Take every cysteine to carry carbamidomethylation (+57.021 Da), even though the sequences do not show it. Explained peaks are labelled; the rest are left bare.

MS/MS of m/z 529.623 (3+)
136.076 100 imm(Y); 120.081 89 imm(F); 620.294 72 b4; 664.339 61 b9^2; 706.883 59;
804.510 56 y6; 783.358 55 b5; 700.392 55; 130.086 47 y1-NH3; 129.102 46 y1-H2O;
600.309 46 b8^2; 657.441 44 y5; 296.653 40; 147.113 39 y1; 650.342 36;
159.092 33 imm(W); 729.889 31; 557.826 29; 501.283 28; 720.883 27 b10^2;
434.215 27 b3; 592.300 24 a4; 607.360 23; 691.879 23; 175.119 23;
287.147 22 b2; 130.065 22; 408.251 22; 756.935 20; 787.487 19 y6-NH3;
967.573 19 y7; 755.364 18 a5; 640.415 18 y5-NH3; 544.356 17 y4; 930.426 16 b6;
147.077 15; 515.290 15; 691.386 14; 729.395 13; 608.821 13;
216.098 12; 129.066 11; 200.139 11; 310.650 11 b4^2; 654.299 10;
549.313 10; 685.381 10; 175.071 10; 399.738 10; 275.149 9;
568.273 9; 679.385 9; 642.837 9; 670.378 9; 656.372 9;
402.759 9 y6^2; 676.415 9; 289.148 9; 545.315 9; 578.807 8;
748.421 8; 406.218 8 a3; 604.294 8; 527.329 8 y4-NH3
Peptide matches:
1) (+43.01)-SRFWYFLRQLK (prob. 85%)
PTMs: carbamylation on the N-terminus; Chemical formula: C77H111N21O16; Theoretical neutral mass: 1585.8518 Da; Backbone bonds with an ion: 9 of 10; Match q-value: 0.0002; Organism: Trichoplusia ni; Precursor neutral mass: 1585.847 Da

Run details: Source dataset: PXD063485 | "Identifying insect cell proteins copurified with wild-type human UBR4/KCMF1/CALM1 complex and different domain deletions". Organism of origin: Trichoplusia ni. Sample details: strain: High Five cells; material: purified recombinant human UBR4/KCMF1/CALM1 complex with copurified insect proteins; extract: HisTrap affinity and size-exclusion purification. The proteins were cleaved with trypsin. Tandem mass spectra were obtained on Orbitrap Exploris 480 by means of HCD fragmentation.